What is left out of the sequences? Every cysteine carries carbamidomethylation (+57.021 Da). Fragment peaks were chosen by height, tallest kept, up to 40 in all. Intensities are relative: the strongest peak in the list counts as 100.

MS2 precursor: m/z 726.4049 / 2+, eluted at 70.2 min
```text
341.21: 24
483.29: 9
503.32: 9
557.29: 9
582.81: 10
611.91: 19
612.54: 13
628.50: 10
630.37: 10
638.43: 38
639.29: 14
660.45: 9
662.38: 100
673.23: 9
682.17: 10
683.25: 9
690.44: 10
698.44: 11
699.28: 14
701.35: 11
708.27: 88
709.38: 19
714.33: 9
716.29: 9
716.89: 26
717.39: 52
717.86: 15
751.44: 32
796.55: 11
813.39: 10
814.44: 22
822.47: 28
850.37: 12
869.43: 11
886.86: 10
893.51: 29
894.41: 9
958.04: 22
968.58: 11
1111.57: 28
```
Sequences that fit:
- TTAATLAALPAEPPK - 0.90
Formula: C65H110N16O21; Share of listed intensity explained: 37%; Backbone bonds with an ion: 5 of 14; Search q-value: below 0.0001; Organism: Prymnesium parvum; Precursor neutral mass: 1450.795 Da; Order taken from the database: T1-L6, P10-E12, P13-K15
Labelled peaks:
```text
341.21: 24 [y3]
483.29: 9 [?]
503.32: 9 [?]
557.29: 9 [?]
582.81: 10 [?]
611.91: 19 [?]
612.54: 13 [?]
628.50: 10 [?]
630.37: 10 [b7]
638.43: 38 [y6]
639.29: 14 [y6 isotope]
660.45: 9 [?]
662.38: 100 [?]
673.23: 9 [?]
682.17: 10 [?]
683.25: 9 [?]
690.44: 10 [?]
698.44: 11 [?]
699.28: 14 [?]
701.35: 11 [b8]
708.27: 88 [?]
709.38: 19 [?]
714.33: 9 [?]
716.29: 9 [?]
716.89: 26 [?]
717.39: 52 [prec-H2O++]
717.86: 15 [?]
751.44: 32 [y7]
796.55: 11 [?]
813.39: 10 [?]
814.44: 22 [b9]
822.47: 28 [y8]
850.37: 12 [?]
869.43: 11 [?]
886.86: 10 [?]
893.51: 29 [y9]
894.41: 9 [y9 isotope]
958.04: 22 [?]
968.58: 11 [?]
1111.57: 28 [b12]
```

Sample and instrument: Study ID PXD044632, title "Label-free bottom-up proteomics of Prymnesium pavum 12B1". Species sampled: Prymnesium parvum. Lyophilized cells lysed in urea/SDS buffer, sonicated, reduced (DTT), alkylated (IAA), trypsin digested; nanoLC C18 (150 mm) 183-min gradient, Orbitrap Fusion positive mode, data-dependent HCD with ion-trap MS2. Sample conditions: strain: 12B1; material: lyophilized cell pellet; extract: tryptic peptides (urea/SDS lysate). Digestion protease: trypsin. These are CID spectra acquired on Orbitrap Fusion. Fragment tolerance: 0.5 m/z.